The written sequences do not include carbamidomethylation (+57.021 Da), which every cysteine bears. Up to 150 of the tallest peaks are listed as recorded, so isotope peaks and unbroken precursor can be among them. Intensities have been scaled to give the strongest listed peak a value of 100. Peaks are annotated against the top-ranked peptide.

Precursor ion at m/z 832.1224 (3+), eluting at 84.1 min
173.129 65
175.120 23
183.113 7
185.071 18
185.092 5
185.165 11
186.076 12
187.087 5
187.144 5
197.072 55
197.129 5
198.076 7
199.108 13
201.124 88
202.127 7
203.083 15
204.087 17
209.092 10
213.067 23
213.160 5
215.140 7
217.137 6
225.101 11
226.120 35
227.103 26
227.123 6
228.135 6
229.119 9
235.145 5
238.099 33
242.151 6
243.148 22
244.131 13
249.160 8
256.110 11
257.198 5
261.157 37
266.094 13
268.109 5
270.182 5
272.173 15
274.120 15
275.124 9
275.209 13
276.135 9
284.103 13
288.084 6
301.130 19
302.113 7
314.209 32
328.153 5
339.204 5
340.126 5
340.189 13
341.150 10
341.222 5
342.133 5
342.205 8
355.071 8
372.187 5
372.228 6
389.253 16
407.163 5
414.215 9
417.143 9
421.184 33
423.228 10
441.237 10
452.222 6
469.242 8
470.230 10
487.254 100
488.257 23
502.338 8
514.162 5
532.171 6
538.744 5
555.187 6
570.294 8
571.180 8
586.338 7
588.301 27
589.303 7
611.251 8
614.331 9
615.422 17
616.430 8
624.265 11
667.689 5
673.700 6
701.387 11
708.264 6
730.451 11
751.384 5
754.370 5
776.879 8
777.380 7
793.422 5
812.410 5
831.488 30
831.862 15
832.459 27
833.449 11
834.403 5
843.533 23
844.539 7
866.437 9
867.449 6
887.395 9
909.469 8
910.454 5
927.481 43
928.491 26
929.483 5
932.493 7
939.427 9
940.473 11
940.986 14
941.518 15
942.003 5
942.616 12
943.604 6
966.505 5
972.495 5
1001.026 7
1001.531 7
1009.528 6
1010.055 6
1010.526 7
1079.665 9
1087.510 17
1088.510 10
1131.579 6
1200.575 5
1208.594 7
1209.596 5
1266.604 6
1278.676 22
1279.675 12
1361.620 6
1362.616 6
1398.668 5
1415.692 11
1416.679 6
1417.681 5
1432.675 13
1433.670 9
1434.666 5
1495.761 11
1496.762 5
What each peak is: 275.209 = y2 +KK, 389.253 = y3 +N, 502.338 = y4 +L, 615.422 = y5 +L, 730.451 = y6 +D, 843.533 = y7 +I, 942.616 = y8 +V, 1079.665 = y9 +H, 201.124 = b2 +TV, 314.209 = b3 +L, 614.331 = b5 +YH, 972.495 = b9, 1087.510 = b10 +D, 1415.692 = b13 +ITN, 776.879 = b14 2+ +H, 940.473 = b17 2+ +VID, 257.198 = y2-H2O, 372.228 = y3-NH3, 932.493 = y17-NH3 2+, 1001.026 = y18-NH3 2+, 183.113 = b2-H2O, 1398.668 = b13-NH3, 173.129 = a2, 586.338 = a5, 340.126 = int(HSD), 341.222 = int(LLN), 342.205 = int(IDL), 414.215 = int(LYH), 202.127 = b2 iso1, 616.430 = y5 iso1, 777.380 = b14 2+ iso1, 844.539 = y7 iso1, 1001.531 = y18-NH3 2+ iso1, 1088.510 = b10 iso1
Interpretation: TVLYHSDGVDITNHVIDLLNKK
Probability correct: 0.99
Modified residues: none
Molecular formula: C111H180N30O35
Theoretical neutral mass: 2493.3227 Da
Matched intensity: 25%

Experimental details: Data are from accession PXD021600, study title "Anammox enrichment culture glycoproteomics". Organisms in this study: Candidatus Kuenenia stuttgartensis and Candidatus Brocadia sapporoensis. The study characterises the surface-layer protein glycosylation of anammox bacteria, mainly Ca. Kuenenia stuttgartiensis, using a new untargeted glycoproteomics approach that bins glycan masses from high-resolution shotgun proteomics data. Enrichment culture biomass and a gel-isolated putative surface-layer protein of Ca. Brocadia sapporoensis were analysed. Recorded for this sample: material: enrichment culture biomass. The digestion used trypsin. Run on Q Exactive, fragmented with HCD.